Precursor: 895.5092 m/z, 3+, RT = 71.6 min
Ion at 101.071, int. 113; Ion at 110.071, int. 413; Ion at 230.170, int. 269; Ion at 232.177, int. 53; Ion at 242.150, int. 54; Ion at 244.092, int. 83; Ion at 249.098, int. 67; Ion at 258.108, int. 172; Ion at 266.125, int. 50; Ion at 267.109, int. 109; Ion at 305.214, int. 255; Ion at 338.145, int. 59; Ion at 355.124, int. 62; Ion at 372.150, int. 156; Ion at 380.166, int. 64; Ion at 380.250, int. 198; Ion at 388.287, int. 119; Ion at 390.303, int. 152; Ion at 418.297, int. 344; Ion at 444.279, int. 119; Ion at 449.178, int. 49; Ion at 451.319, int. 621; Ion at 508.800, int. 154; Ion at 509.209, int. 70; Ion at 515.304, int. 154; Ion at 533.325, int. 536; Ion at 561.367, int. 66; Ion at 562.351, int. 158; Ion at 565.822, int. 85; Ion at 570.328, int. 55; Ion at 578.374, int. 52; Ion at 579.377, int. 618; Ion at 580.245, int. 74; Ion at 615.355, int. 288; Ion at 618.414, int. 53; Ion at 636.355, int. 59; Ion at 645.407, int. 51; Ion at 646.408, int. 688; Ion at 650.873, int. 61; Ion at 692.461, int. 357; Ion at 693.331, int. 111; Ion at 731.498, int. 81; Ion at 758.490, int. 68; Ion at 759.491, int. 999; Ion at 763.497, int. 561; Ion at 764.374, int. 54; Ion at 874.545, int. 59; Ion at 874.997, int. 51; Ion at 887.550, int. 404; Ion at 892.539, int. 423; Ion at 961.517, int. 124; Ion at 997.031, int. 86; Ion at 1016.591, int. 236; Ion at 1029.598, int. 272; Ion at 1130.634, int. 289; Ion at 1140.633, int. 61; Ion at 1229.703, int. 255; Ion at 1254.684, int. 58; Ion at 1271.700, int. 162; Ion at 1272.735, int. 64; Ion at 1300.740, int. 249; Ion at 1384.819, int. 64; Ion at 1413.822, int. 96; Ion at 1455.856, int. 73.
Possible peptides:
1) (tmtpro)-IDLIQENVAINQHEAIQK(tmtpro) (0.99)
PTMs: a TMTpro tag on the N-terminus and a TMTpro tag on K18
Intensity explained: 82%
Bond coverage: 16 of 17
Stretches of unproven order: N11-Q12
Assignments:
Ion at 101.071, int. 113 = imm. Q; Ion at 110.071, int. 413 = imm. H; Ion at 230.170, int. 269 = ?; Ion at 232.177, int. 53 = ?; Ion at 242.150, int. 54 = IQ internal; Ion at 244.092, int. 83 = EN internal; Ion at 249.098, int. 67 = HE-H2O internal; Ion at 258.108, int. 172 = QE internal; Ion at 266.125, int. 50 = QH internal; Ion at 267.109, int. 109 = HE internal; Ion at 305.214, int. 255 = intact tag; Ion at 338.145, int. 59 = HEA internal; Ion at 355.124, int. 62 = ?; Ion at 372.150, int. 156 = QEN internal; Ion at 380.166, int. 64 = NQH internal; Ion at 380.250, int. 198 = ?; Ion at 388.287, int. 119 = ?; Ion at 390.303, int. 152 = a1; Ion at 418.297, int. 344 = b1; Ion at 444.279, int. 119 = ?; Ion at 449.178, int. 49 = ?; Ion at 451.319, int. 621 = y1; Ion at 508.800, int. 154 = ?; Ion at 509.209, int. 70 = NQHE internal; Ion at 515.304, int. 154 = y6^2+; Ion at 533.325, int. 536 = b2; Ion at 561.367, int. 66 = y2-H2O; Ion at 562.351, int. 158 = y2-NH3; Ion at 565.822, int. 85 = ?; Ion at 570.328, int. 55 = y7-H2O^2+; Ion at 578.374, int. 52 = ?; Ion at 579.377, int. 618 = y2; Ion at 580.245, int. 74 = ?; Ion at 615.355, int. 288 = ?; Ion at 618.414, int. 53 = a3; Ion at 636.355, int. 59 = y8^2+; Ion at 645.407, int. 51 = ?; Ion at 646.408, int. 688 = b3; Ion at 650.873, int. 61 = ?; Ion at 692.461, int. 357 = y3; Ion at 693.331, int. 111 = ?; Ion at 731.498, int. 81 = a4; Ion at 758.490, int. 68 = ?; Ion at 759.491, int. 999 = b4; Ion at 763.497, int. 561 = y4; Ion at 764.374, int. 54 = ?; Ion at 874.545, int. 59 = ?; Ion at 874.997, int. 51 = ?; Ion at 887.550, int. 404 = b5; Ion at 892.539, int. 423 = y5; Ion at 961.517, int. 124 = b14^2+; Ion at 997.031, int. 86 = b15^2+; Ion at 1016.591, int. 236 = b6; Ion at 1029.598, int. 272 = y6; Ion at 1130.634, int. 289 = b7; Ion at 1140.633, int. 61 = y7-NH3; Ion at 1229.703, int. 255 = b8; Ion at 1254.684, int. 58 = y8-NH3; Ion at 1271.700, int. 162 = y8; Ion at 1272.735, int. 64 = ?; Ion at 1300.740, int. 249 = b9; Ion at 1384.819, int. 64 = ?; Ion at 1413.822, int. 96 = b10; Ion at 1455.856, int. 73 = ?.

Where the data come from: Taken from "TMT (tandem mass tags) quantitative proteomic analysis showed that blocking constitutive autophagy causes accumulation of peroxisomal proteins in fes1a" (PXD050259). The sample was sourced from Arabidopsis thaliana. Sample details: material: seedlings; medium: MS solid medium. The proteins were cleaved with trypsin. These are HCD spectra acquired on Q Exactive HF.